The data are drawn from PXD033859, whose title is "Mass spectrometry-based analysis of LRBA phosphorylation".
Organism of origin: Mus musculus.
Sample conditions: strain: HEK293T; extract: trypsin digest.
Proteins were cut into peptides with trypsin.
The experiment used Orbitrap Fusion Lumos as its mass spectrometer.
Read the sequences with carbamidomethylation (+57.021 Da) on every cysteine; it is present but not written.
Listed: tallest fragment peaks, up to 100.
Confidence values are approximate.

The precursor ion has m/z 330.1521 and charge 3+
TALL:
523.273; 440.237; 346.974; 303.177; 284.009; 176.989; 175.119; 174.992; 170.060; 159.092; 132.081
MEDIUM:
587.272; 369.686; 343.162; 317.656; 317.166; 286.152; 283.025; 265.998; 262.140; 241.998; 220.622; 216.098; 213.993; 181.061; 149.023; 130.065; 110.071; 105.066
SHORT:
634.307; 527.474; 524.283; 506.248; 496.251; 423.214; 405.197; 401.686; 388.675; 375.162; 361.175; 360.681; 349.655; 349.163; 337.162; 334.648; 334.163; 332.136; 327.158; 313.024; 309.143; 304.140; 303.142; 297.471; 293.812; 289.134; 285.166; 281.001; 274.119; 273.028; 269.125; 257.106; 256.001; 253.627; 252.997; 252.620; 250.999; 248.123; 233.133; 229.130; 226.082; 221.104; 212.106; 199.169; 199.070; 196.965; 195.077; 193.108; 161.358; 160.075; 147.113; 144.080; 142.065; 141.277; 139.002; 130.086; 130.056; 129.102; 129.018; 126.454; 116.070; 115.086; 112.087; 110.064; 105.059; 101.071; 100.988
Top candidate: WSQM(ox)HQR
Confidence in the match: 99%
Could also be: none close
Elemental formula: C41H61N15O12S | Error: -0.0 ppm | Intensity explained: 28% | Bonds covered: 6 of 6 | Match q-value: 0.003 | From protein: Lipopolysaccharide-responsive and beige-like anchor protein (Lrba, Q9ESE1) | Residues: 1308-1314 | Species: Mus musculus | Order not shown by the fragments: none
Fragment matches:
101.071: immonium Q
110.071: immonium H
112.087: immonium R-NH3
159.092: immonium W
175.119: y1
212.106: y3-NH3++
220.622: y3++
274.119: b2
285.166: y2-H2O
286.152: y2-NH3
303.177: y2
349.655: y5-NH3++
369.686: y6-CH4SO++
401.686: y6++
423.214: y3-NH3
440.237: y3
523.273: y4-CH4SO
587.272: y4